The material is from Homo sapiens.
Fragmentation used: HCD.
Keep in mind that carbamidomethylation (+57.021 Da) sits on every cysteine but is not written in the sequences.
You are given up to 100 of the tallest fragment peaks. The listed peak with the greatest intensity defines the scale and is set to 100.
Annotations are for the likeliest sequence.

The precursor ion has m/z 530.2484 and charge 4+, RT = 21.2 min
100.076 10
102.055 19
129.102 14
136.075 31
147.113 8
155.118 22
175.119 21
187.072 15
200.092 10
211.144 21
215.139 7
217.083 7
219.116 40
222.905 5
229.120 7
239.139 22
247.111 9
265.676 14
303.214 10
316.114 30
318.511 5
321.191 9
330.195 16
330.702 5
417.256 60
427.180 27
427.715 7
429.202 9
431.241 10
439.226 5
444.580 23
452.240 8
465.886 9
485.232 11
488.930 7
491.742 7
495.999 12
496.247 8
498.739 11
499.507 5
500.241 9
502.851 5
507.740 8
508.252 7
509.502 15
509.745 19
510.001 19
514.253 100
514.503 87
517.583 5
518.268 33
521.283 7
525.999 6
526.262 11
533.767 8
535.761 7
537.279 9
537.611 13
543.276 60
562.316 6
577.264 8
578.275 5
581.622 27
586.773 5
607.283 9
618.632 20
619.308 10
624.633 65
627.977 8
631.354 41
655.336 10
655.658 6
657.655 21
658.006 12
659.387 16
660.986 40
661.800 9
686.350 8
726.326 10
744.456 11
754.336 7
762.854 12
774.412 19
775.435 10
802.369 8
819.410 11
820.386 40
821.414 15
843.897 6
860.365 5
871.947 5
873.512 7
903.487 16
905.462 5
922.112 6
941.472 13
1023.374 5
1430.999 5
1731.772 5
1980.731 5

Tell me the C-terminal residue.
Arginine, i.e. R.

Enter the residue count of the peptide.
Residues: 16.

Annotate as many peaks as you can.
* 175.119 = y_1
* 303.214 = y_2
* 417.256 = y_3
* 265.676 = y_4^2
* 659.387 = y_5
* 330.195 = y_5^2
* 774.412 = y_6
* 533.767 = y_8^2
* 488.930 = y_11^3
* 543.276 = y_12^3
* 581.622 = y_13^3
* 624.633 = y_14^3
* 657.655 = y_15^3
* 247.111 = b_2
* 321.191 = y_5-H2O^2
* 427.180 = b_4-CH4SO
* 219.116 = a_2
* 514.253 = parent-CH4SO^4
* 525.999 = parent-NH3^4
* 102.055 = imm(E)
* 136.075 = imm(Y)
* 514.503 = parent-CH4SO^4+i

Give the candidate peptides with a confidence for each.
M(ox)VEDYRNKYEDEINKR (probable)

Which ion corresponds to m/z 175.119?
m/z 175.119: y_1, the last residue (R), charge 1+.

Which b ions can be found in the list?
b2.

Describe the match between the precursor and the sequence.
The expected m/z is 530.2535, making the error -9.6 ppm.

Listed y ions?
y1, y2, y3, y4, y5, y6, y8, y11, y12, y13, y14 and y15.